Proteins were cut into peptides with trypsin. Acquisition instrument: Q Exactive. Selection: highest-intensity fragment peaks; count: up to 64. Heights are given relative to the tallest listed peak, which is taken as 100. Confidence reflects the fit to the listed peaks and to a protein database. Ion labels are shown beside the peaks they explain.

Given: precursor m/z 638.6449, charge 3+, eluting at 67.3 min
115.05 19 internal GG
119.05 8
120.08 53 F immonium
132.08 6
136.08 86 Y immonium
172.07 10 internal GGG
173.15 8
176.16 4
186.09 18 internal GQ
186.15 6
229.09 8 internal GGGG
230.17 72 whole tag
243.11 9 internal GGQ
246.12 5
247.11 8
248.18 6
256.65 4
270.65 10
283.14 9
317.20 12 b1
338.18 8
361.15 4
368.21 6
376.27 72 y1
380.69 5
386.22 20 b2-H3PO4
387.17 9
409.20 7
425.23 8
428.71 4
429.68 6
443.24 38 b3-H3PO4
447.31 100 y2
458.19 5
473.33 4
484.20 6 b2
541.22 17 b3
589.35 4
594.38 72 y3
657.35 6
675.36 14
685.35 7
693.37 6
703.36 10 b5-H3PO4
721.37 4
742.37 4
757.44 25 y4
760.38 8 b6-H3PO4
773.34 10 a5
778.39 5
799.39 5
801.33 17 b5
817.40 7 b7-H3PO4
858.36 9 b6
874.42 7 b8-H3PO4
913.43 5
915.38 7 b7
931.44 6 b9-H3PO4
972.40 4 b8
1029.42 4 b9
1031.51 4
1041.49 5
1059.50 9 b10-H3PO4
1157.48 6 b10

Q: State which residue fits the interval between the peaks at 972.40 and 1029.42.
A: A residue mass of 57.02, that of glycine (G), matches the observed gap of 57.02.

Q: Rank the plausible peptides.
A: [TMT6plex]-SS[Phospho]GPYGGGGQYFAK[TMT6plex] [95%]

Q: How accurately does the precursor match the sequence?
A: m/z (calc) = 638.6448; error = +0.1 ppm.

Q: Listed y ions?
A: y1, y2, y3 and y4.